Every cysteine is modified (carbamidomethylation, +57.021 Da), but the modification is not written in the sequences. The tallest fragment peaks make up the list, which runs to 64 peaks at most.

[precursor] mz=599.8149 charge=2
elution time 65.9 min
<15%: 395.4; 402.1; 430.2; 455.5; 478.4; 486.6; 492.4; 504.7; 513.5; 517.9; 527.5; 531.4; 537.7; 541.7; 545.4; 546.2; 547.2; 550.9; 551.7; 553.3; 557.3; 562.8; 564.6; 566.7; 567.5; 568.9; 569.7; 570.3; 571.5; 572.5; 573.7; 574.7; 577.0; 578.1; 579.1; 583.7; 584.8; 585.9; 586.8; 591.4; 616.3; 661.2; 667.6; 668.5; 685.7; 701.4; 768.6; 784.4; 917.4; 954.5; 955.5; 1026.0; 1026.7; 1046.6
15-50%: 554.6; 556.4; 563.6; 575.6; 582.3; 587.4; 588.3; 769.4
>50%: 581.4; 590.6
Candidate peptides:
- ATAWTCLLEK(+6) (prob. 99%)
PTMs: a heavy SILAC label on K10; Chemical formula: C47[13C]6H85N13O16S; Theoretical neutral mass: 1197.6159 Da; Precursor mass error: -0.6 ppm; Matched intensity: 28%; Cleavages seen: 7 of 9; Protein: Ran-binding protein 3 (Ranbp3, Q9CT10); Location: 303-312; Species: Mus musculus; Order not shown by the fragments: A1-T2, C6-L7
Explained peaks:
y3 395.4
b4 430.2
b5 531.4
parent-H2O++ 590.6
y5 668.5
y6 769.4
b8 917.4
y7 955.5
y8 1026.7
b9 1046.6

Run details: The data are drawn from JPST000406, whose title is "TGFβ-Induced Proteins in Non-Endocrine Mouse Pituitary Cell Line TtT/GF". Organism of origin: Mus musculus. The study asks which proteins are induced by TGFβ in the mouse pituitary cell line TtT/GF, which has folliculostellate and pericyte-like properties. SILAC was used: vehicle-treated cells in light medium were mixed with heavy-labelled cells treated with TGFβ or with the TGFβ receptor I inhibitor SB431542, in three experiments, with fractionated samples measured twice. Sample conditions: strain: TtT/GF; material: cultured cells; silac mix: vehicle (light) and SB431542 TGFβ receptor I inhibitor (heavy); fraction: fraction 12. Cleaved with trypsin. MS/MS acquired on LTQ Orbitrap. Fragment m/z values are accurate only to about 0.5.